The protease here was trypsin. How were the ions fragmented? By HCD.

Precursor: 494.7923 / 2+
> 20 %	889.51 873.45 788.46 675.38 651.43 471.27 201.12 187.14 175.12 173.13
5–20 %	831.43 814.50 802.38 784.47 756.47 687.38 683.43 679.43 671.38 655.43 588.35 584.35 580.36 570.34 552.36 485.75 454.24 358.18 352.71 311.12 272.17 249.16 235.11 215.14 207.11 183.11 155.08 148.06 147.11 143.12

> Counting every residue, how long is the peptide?
9 residues long.

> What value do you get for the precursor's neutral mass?
Result 987.570 Da; calc: (m/z − 1.00728) × 2.

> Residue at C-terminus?
Serine (S).

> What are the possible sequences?
VTISNRLVS [near certain]

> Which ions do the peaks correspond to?
ion	m/z
a2	173.13
b2-H2O	183.11
internal TI-CO	187.14
b2	201.12
internal TI	215.14
internal SNR	358.18
internal ISNR	471.27
y5-H2O	570.34
y5	588.35
b6	671.38
y6	675.38
a7	756.47
b7	784.47
y7	788.46
y8	889.51

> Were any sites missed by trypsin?
Yes, 1: after R6.

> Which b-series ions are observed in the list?
b2, b6 and b7.